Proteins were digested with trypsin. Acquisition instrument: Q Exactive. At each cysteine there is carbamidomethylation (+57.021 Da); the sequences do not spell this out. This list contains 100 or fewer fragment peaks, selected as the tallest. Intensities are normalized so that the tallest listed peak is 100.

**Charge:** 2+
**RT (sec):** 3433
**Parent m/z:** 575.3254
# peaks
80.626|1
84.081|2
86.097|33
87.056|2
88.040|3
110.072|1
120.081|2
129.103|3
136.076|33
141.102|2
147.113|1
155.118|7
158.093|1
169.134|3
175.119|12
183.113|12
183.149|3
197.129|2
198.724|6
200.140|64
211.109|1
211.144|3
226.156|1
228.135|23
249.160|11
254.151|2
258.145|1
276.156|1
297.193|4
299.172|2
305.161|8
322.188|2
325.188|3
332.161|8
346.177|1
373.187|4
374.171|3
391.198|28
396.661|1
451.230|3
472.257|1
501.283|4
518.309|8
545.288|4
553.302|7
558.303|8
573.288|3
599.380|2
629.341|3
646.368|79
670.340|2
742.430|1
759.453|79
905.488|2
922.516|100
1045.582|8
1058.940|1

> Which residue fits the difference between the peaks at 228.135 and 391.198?
The match is tyrosine (Y): gap 163.063, residue mass 163.063.

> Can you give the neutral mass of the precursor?
A neutral mass of 1148.636 Da follows from (m/z − 1.00728) × 2.

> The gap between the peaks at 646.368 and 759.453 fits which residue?
A residue mass of 113.084, that of leucine or isoleucine (L/I), matches the observed gap of 113.085.

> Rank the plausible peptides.
NLYLAGPVFR (secure)

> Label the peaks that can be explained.
175.119 → y1
322.188 → y2
518.309 → y4
646.368 → y6
759.453 → y7
922.516 → y8
228.135 → b2
391.198 → b3
158.093 → y1-NH3
305.161 → y2-NH3
501.283 → y4-NH3
629.341 → y6-NH3
742.430 → y7-NH3
905.488 → y8-NH3
211.109 → b2-NH3
373.187 → b3-H2O
374.171 → b3-NH3
87.056 → a1
200.140 → a2
169.134 → int. PV-CO
197.129 → int. PV
254.151 → int. GPV
325.188 → int. AGPV
86.097 → immonium L/I
120.081 → immonium F
136.076 → immonium Y